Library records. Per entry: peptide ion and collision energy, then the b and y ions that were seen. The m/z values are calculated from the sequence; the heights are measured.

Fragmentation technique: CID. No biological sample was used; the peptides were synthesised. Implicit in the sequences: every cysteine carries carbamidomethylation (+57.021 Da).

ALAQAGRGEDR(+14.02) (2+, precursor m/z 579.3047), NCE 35
185.13 4 b2
189.13 32 y1
256.17 3 b3
304.16 58 y2
323.67 1 y5^2+
384.22 4 b4
387.70 2 y7^2+
433.20 2 y3
451.73 3 y8^2+
455.26 4 b5
485.24 1 b10^2+
487.24 8 y9^2+
490.23 12 y4
512.28 1 b6
543.79 3 y10^2+
668.38 9 b7
703.35 1 y6
725.41 3 b8
854.45 100 b9
969.47 90 b10

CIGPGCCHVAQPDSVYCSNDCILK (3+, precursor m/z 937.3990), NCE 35
274.12 2 b2
324.67 1 y5^2+
331.14 4 b3
373.28 1 y3
381.69 2 y6^2+
471.67 2 b8^2+
485.22 1 b5
505.23 3 y8^2+
521.21 3 b9^2+
533.31 9 y4
556.73 2 b10^2+
586.76 5 y9^2+
620.75 22 b11^2+
645.25 2 b6
648.34 4 y5
669.28 4 b12^2+
726.79 7 b13^2+
737.32 1 y12^2+
762.38 8 y6
770.31 10 b14^2+
785.85 100 y13^2+
805.28 7 b7
819.84 44 b15^2+
849.41 32 y7
885.40 5 y15^2+
901.38 31 b16^2+
981.39 13 b17^2+
1003.46 3 y17^2+
1009.44 37 y8
1024.91 4 b18^2+
1041.41 7 b9
1081.93 7 b19^2+
1083.47 7 y18^2+
1112.44 15 b10
1139.44 7 b20^2+
1172.51 75 y9
1192.00 3 y20^2+
1219.46 3 b21^2+
1240.50 95 b11
1269.04 98 y22^2+
1271.58 9 y10
1276.00 10 b22^2+
1332.54 16 b23^2+
1358.61 13 y11
1473.63 2 y12
1570.69 26 y13
1638.68 3 b15

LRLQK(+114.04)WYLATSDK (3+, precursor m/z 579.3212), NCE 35
261.13 2 y5^2+
262.14 2 y2
270.19 11 b2
317.67 1 y6^2+
349.17 9 y3
377.24 13 b5^2+
383.28 5 b3
399.21 6 y7^2+
450.22 23 y4
470.28 40 b6^2+
492.25 7 y8^2+
511.34 52 b4
521.26 65 y5
551.81 79 b7^2+
608.35 48 b8^2+
613.31 16 y9^2+
634.34 100 y6
643.87 23 b9^2+
677.34 1 y10^2+
694.40 10 b10^2+
733.89 6 y11^2+
737.91 3 b11^2+
753.47 19 b5
795.43 4 b12^2+
797.40 67 y7
811.94 5 y12^2+
939.55 7 b6
983.48 17 y8
1102.62 2 b7

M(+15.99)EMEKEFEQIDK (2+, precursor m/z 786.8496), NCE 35
262.14 36 y2
277.09 20 b2
375.22 20 y3
390.20 9 y6^2+
397.66 3 b6^2+
408.13 27 b3
454.72 3 y7^2+
471.19 6 b7^2+
503.28 50 y4
518.77 11 y8^2+
535.71 1 b8^2+
537.17 41 b4
583.29 9 y9^2+
599.74 29 b9^2+
632.33 31 y5
648.81 84 y10^2+
656.28 8 b10^2+
665.26 19 b5
713.33 24 y11^2+
779.39 67 y6
794.31 10 b6
908.44 100 y7
941.37 31 b7
1036.53 94 y8
1070.42 50 b8
1165.57 55 y9
1198.48 27 b9
1296.61 36 y10
1311.56 48 b10
1425.66 6 y11
1426.59 58 b11

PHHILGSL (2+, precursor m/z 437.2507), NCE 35
132.10 31 y1
219.13 24 y2
235.12 20 b2
276.16 24 y3
299.68 5 b5^2+
328.19 11 b6^2+
371.70 100 b7^2+
372.18 51 b3
389.24 35 y4
485.26 45 b4
502.32 11 y5
598.35 76 b5
639.38 11 y6
655.37 22 b6
742.40 20 b7
776.44 4 y7

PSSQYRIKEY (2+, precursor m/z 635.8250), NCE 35
185.09 2 b2
272.12 1 b3
311.12 3 y2
360.18 1 b6^2+
400.18 4 b4
436.24 2 y6^2+
439.22 10 y3
480.77 40 b8^2+
500.27 2 y7^2+
543.78 21 y8^2+
545.29 100 b9^2+
552.30 6 y4
563.25 3 b5
587.30 23 y9^2+
708.40 11 y5
719.35 14 b6
832.43 16 b7
871.47 18 y6
960.53 41 b8
999.53 5 y7
1086.56 15 y8
1089.57 1 b9
1173.59 7 y9